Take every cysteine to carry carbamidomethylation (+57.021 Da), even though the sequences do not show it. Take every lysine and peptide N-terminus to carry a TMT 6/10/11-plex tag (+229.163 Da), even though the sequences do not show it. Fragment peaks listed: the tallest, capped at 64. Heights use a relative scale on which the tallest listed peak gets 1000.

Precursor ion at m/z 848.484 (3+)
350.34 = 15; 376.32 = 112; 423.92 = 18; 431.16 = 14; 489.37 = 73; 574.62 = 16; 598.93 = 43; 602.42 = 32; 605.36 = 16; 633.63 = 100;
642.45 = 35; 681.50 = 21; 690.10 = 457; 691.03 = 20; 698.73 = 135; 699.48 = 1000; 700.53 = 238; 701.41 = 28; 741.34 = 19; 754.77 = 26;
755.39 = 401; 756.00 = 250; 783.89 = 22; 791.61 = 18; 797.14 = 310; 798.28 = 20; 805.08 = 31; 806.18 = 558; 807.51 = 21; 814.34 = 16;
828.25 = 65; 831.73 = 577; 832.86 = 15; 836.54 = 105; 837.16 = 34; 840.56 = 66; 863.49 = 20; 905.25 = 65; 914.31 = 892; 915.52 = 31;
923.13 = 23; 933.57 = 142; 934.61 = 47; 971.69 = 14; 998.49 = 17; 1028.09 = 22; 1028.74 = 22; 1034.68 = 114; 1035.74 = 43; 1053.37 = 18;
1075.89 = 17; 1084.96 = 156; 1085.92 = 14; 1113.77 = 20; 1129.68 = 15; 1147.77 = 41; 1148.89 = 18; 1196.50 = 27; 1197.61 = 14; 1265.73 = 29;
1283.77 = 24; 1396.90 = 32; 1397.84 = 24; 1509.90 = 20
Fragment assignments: 376.32 = y1 +K, 489.37 = y2 +L, 602.42 = y3 +L, 699.48 = y4 +P, 933.57 = y6 +SF, 1034.68 = y7 +T, 1147.77 = y8 +L, 605.36 = b3 +LYV, 863.49 = b5 +EE, 1196.50 = b8 +FDA, 1283.77 = b9 +S, 642.45 = b9++, 1396.90 = b10 +L, 698.73 = b10++, 1509.90 = b11 +L, 755.39 = b11++, 806.18 = b12++ +T, 923.13 = b14++ +SF, 1028.09 = b16++ +PL, 1084.96 = b17++ +L, 681.50 = y4-H2O, 1265.73 = b9-H2O, 633.63 = b9-H2O++, 690.10 = b10-H2O++, 797.14 = b12-H2O++, 840.56 = b13-H2O++, 914.31 = b14-H2O++, 700.53 = y4 isotope, 934.61 = y6 isotope, 1035.74 = y7 isotope, 1148.89 = y8 isotope, 1197.61 = b8 isotope, 1397.84 = b10 isotope
Plausible peptides:
1) LYVEEFDASLLTSFPLLK - 0.99
Molecular formula: C116[13C]8H193N21[15N]2O33
Calculated monoisotopic mass: 2542.4340 Da
Backbone bonds with an ion: 11 of 17
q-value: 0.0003
Termini: one end was not made by the enzyme

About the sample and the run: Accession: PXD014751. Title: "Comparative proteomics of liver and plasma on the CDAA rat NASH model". Organism: Rattus norvegicus. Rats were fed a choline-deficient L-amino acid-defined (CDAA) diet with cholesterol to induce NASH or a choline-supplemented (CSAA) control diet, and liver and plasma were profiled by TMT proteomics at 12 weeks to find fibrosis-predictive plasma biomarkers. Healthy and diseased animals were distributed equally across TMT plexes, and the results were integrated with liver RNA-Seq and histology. Sample details: strain: Han Wistar (RjHan:WI); time: 12 weeks on diet; diet: CDAA and CSAA animals mixed in one TMT plex. Proteins were proteolysed with trypsin. Note that the data were acquired on Orbitrap Fusion Lumos with CID fragmentation. MS2 resolution: low (0.5 m/z tolerance).